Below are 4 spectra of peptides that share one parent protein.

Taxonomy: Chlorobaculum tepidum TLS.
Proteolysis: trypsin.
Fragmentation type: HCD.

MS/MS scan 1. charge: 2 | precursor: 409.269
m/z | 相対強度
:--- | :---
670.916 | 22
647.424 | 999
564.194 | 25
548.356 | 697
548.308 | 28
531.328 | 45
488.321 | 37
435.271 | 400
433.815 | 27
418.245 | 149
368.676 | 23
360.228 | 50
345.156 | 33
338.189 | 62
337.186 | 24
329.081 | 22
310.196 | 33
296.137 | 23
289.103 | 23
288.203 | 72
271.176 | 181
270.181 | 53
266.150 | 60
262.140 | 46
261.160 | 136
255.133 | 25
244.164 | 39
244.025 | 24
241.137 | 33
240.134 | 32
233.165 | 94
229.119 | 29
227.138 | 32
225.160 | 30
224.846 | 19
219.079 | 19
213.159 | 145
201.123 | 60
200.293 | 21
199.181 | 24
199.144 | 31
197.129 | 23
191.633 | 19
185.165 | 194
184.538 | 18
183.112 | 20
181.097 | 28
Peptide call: AVVLFLR
Reliability: firm
Fragment matches: 647.424 -> y5 | 548.356 -> y4 | 435.271 -> y3 | 185.165 -> internal VL-28 | 271.176 -> y2-17 | 418.245 -> y3-17 | 213.159 -> internal VL | 261.160 -> internal LF | 233.165 -> internal LF-28 | 288.203 -> y2 | 270.181 -> b3 | 360.228 -> internal VLF | 531.328 -> y4-17 | 199.144 -> internal VV

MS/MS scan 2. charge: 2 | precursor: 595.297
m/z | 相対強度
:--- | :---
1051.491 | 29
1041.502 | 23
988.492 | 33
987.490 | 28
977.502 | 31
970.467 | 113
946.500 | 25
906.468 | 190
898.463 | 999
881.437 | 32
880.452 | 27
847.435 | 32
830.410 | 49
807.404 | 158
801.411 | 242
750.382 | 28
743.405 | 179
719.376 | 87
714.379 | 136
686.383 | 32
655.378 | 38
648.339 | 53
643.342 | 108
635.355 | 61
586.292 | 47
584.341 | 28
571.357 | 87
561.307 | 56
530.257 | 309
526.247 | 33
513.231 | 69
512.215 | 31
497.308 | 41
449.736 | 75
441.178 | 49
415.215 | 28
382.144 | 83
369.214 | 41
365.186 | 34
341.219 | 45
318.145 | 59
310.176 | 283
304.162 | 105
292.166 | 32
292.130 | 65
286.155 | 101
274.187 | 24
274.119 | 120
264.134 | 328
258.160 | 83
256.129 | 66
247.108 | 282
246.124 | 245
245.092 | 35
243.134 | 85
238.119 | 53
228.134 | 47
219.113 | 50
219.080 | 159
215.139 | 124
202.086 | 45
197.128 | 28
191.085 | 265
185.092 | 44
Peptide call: QYPSALPEER
Reliability: firm
Fragment matches: 898.463 -> y8 | 264.134 -> a2 | 530.257 -> y4 | 801.411 -> y7 | 714.379 -> y6 | 274.119 -> b2-18 | 643.342 -> y5 | 304.162 -> y2 | 449.736 -> y8^2 | 513.231 -> y4-17 | 256.129 -> internal PSA | 292.130 -> b2 | 238.119 -> internal PSA-18 | 586.292 -> p-18^2 | 185.092 -> internal PS | 369.214 -> internal PSAL | 881.437 -> y8-17 | 880.452 -> y8-18
Likely co-fragmented peptide: M[Oxidation]AYGDTIM[Oxidation]VR, 2+, precursor 594.77. Ions: 219.080 -> b2 | 274.187 -> y2 | 382.144 -> b3 | 635.355 -> y5 | 750.382 -> y6 | 807.404 -> y7 | 970.467 -> y8 | 1041.502 -> y9

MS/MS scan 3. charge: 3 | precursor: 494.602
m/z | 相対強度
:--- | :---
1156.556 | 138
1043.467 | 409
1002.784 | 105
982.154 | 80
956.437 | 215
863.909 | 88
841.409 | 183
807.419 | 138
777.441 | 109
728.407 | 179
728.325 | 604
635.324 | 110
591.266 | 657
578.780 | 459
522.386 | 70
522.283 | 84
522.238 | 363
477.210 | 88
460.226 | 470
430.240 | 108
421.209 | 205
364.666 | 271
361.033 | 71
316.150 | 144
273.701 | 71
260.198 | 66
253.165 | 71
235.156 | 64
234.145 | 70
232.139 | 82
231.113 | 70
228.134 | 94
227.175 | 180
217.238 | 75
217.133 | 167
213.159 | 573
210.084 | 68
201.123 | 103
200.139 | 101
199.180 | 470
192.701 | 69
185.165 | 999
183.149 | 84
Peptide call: VLILSDLHMGNGGR
Reliability: firm
Fragment matches: 185.165 -> a2 | 591.266 -> y6 | 728.325 -> y7 | 213.159 -> b2 | 460.226 -> y5 | 199.180 -> internal LI-28 | 578.780 -> y11^2 | 1043.467 -> y10 | 522.238 -> y10^2 | 364.666 -> y7^2 | 956.437 -> y9 | 421.209 -> y8^2 | 841.409 -> y8 | 227.175 -> internal LI | 316.150 -> internal LSD | 1156.556 -> y11 | 635.324 -> y12^2 | 201.123 -> internal LS | 232.139 -> y2

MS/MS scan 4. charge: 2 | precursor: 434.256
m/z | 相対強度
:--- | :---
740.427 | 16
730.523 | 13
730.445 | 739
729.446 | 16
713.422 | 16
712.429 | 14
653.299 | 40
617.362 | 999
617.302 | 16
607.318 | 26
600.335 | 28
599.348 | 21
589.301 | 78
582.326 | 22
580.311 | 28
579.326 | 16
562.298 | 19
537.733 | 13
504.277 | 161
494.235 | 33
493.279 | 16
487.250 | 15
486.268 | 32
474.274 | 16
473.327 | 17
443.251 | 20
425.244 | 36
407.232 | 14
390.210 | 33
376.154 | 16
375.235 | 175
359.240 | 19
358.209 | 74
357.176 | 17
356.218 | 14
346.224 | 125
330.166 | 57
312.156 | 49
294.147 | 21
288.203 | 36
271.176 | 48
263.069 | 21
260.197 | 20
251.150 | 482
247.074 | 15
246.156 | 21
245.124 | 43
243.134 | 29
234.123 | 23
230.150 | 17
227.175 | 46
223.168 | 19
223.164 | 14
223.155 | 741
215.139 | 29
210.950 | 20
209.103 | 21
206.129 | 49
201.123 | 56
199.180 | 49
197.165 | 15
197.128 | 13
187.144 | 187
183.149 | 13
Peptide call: HLLESIR
Reliability: firm
Fragment matches: 617.362 -> y5 | 223.155 -> a2 | 730.445 -> y6 | 251.150 -> b2 | 375.235 -> y3 | 504.277 -> y4 | 346.224 -> b3-18 | 358.209 -> y3-17 | 330.166 -> internal LES | 201.123 -> internal SI | 312.156 -> internal LES-18 | 199.180 -> internal LL-28 | 271.176 -> y2-17 | 227.175 -> internal LL | 288.203 -> y2 | 486.268 -> y4-18 | 215.139 -> internal LE-28 | 243.134 -> internal LE | 580.311 -> b5 | 600.335 -> y5-17 | 599.348 -> y5-18 | 443.251 -> internal LLES | 562.298 -> b5-18 | 713.422 -> y6-17 | 493.279 -> b4 | 487.250 -> y4-17 | 712.429 -> y6-18 | 356.218 -> internal LLE

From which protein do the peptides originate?
Uncharacterized protein (CT0880, Q8KE13).

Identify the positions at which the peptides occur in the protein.
VLILSDLHMGNGGR (79-92), HLLESIR (177-183), AVVLFLR (213-219), QYPSALPEER (286-295).

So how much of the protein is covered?
Of the 407 residues in the protein, the peptides cover 38, or 9%.